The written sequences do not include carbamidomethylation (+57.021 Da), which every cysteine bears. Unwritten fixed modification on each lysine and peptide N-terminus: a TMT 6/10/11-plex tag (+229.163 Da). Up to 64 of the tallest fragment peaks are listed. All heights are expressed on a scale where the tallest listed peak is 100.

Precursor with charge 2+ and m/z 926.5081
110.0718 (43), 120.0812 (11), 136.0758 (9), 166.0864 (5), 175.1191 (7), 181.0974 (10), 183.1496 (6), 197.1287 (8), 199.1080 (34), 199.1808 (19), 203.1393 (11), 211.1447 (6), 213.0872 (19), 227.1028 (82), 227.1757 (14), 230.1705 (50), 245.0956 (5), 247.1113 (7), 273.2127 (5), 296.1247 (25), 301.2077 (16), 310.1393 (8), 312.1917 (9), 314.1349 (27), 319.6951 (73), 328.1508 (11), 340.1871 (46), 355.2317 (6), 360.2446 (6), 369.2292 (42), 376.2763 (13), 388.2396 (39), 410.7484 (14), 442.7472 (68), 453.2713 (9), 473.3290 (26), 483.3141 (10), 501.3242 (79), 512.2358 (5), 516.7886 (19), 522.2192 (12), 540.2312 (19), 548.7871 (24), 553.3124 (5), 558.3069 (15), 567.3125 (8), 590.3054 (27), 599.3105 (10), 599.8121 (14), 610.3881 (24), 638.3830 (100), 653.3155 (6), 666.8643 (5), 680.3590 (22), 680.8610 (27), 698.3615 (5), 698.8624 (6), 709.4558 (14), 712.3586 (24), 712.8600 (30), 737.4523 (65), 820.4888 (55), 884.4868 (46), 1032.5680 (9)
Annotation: 203.1393 [y2] | 301.2077 [b1] | 388.2396 [b2] | 501.3242 [b3] | 638.3830 [b4] | 737.4523 [b5] | 884.4868 [b6] | 548.7871 [b8^2] | 599.3105 [b9^2] | 712.3586 [b11^2] | 483.3141 [b3-H2O] | 820.4888 [b6-CH4SO] | 1032.5680 [b8-CH4SO] | 590.3054 [b9-H2O^2] | 273.2127 [a1] | 360.2446 [a2] | 473.3290 [a3] | 610.3881 [a4] | 709.4558 [a5] | 296.1247 [int(PDT-H2O)] | 310.1393 [int(TPE-H2O)] | 314.1349 [int(PDT)] | 328.1508 [int(TPE)] | 340.1871 [int(PEI)] | 453.2713 [int(PEIL)] | 540.2312 [int(PDTPE)] | 653.3155 [int(PDTPEI)] | 110.0718 [imm H] | 230.1705 [tag ion] | 599.8121 [b9^2 iso1] | 712.8600 [b11^2 iso1]
Proposed sequence: ASIHVM(ox)PDTPEILLA (0.99)
Chemical formula: C80[13C]4H139N18[15N]O25S | Error: +0.1 ppm | Intensity explained: 60% | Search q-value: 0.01 | Protein: Nebulin (Neb, A0A571BF58) | Residues: 3942-3956 | Protein's organism: Mus musculus | Peptide ends: one end was not made by the enzyme

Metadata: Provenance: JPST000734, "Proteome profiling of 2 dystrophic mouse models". The sample was obtained from Mus musculus. Sample details: strain: C57BL/6 background; material: tibialis anterior muscle; health: mixed: healthy and Duchenne muscular dystrophy models; multiplexed genotypes: wild type, mdx, mdx52 (3 mice each); fraction: IEF fraction 41. Protease for the digest: trypsin. The instrument in this experiment was Q Exactive; ions were fragmented by HCD.